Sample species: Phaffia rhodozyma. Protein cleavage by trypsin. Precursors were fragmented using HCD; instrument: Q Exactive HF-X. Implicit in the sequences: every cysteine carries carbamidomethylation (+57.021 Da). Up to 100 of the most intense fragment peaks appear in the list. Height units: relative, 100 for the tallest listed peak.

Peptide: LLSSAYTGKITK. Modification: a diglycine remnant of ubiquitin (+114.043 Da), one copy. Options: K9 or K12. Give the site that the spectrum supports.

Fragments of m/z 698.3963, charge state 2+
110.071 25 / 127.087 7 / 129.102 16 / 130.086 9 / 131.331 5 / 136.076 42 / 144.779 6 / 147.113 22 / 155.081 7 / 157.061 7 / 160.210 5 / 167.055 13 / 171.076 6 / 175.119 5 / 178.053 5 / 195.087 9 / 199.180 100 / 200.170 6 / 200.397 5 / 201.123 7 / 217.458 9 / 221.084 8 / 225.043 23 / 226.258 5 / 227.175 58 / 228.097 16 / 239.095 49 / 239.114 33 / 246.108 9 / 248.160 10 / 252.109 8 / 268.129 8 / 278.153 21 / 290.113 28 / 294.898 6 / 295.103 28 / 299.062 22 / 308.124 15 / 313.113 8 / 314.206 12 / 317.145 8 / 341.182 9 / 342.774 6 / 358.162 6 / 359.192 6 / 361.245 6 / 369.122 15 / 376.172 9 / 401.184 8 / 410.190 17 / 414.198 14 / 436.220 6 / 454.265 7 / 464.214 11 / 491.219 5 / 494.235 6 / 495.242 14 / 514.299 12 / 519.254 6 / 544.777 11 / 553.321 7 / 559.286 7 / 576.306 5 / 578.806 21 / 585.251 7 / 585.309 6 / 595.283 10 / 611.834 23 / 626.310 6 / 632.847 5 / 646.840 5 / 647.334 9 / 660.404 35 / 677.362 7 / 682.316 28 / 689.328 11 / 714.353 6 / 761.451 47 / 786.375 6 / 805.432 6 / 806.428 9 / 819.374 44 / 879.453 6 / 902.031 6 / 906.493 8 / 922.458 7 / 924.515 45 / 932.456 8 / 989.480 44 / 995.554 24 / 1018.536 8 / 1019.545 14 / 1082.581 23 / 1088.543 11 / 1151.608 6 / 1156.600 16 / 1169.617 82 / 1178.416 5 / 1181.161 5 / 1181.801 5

The observation of y1 at 147.113, y2 at 248.160 and y3 at 361.245 is consistent with K9 and inconsistent with K12. The site turns out to be K9: LLSSAYTGK[GG]ITK.

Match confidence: confident, 99%
Matched peaks: y1-H2O = 129.102 | y1-NH3 = 130.086 | imm(Y) = 136.076 | y1 = 147.113 | a2 = 199.180 | b2 = 227.175 | int(SSA-H2O) = 228.097 | int(SSA) = 246.108 | y2 = 248.160 | b3 = 314.206 | int(LSSA) = 359.192 | y3 = 361.245 | b5-H2O = 454.265 | int(TGK[GG]I) = 514.299 | y10-H2O²⁺ = 576.306 | y10²⁺ = 585.309 | y11-H2O²⁺ = 632.847 | y5 = 660.404 | y6 = 761.451 | y7 = 924.515 | y8 = 995.554 | y9 = 1082.581 | y10-H2O = 1151.608 | y10 = 1169.617